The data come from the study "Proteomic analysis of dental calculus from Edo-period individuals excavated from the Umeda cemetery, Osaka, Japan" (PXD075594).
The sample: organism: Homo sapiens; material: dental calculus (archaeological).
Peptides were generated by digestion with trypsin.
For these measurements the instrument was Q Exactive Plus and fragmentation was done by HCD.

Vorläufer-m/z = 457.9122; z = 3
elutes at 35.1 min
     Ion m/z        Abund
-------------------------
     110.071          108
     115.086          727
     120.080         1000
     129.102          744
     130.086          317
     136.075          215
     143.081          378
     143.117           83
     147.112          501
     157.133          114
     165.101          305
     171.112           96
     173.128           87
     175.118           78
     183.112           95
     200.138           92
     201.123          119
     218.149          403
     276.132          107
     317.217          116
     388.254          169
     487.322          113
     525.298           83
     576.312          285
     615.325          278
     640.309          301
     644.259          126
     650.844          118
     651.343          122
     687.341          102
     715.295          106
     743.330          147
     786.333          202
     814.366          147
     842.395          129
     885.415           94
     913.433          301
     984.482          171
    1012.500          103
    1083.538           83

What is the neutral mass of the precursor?
The neutral mass is 1370.715 Da, from (m/z − 1.00728) × 3.

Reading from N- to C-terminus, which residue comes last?
Lysine, written K.

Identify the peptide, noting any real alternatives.
* AAADRGEDVVAVAK, 0.99

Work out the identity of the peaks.
147.112: y1+
218.149: y2+
317.217: y3+
388.254: y4+
487.322: y5+
615.325: y12++
650.844: y13++
143.081: b2+
786.333: b8+
129.102: y1-H2O+
130.086: y1-NH3+
200.138: y2-H2O+
201.123: y2-NH3+
115.086: a2+
143.117: internal VA-CO
171.112: internal VA
651.343: y13++ 13C

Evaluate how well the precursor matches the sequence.
Calculated m/z 457.9124 implies an error of -0.5 ppm.

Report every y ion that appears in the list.
y1, y2, y3, y4, y5, y12 and y13.